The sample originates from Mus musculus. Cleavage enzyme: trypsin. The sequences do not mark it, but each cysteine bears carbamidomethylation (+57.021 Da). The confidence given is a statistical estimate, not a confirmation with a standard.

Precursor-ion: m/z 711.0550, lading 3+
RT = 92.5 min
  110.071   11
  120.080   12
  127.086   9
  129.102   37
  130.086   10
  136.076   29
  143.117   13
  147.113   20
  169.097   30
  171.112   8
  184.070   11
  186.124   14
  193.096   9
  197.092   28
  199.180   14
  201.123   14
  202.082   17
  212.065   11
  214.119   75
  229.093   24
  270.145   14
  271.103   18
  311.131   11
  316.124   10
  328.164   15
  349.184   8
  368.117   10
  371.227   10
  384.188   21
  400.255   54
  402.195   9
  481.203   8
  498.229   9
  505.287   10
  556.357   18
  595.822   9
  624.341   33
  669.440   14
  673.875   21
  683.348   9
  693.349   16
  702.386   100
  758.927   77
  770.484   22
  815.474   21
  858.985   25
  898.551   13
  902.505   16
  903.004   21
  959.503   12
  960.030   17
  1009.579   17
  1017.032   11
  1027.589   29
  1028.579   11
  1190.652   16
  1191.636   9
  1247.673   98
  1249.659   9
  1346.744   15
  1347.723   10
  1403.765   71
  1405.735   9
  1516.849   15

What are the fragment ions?
147.113 -> y1 +K, 400.255 -> y4 +PGV, 556.357 -> y5 +R, 669.440 -> y6 +L, 770.484 -> y7 +T, 898.551 -> y8 +Q, 1027.589 -> y9 +T(fo), 1190.652 -> y10 +Y, 1247.673 -> y11 +G, 624.341 -> y11++, 1346.744 -> y12 +V, 673.875 -> y12++, 1403.765 -> y13 +G, 702.386 -> y13++, 1516.849 -> y14 +I, 758.927 -> y14++, 815.474 -> y15++ +L, 858.985 -> y16++ +S, 902.505 -> y17++ +S, 214.119 -> b2 +VN, 328.164 -> b3 +N, 129.102 -> y1-H2O, 130.086 -> y1-NH3, 1009.579 -> y9-H2O, 197.092 -> b2-NH3, 186.124 -> a2, 143.117 -> internal IG-CO, 171.112 -> internal IG, 184.070 -> internal NS-H2O, 201.123 -> internal SL, 202.082 -> internal NS, 229.093 -> internal NN, 316.124 -> internal NNS, 371.227 -> internal SLIG, 136.076 -> imm. Y, 903.004 -> y17++ isotope

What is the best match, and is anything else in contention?
VNNSSLIGVGYT(fo)QTLRPGVK - fairly high

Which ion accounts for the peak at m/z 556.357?
That peak, m/z 556.357, is y5: the last 5 residues (RPGVK), charge 1+.

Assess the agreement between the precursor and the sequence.
m/z (calc) = 711.0550; error = -0.1 ppm.

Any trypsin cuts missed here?
Zero missed sites.

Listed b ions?
b2 and b3.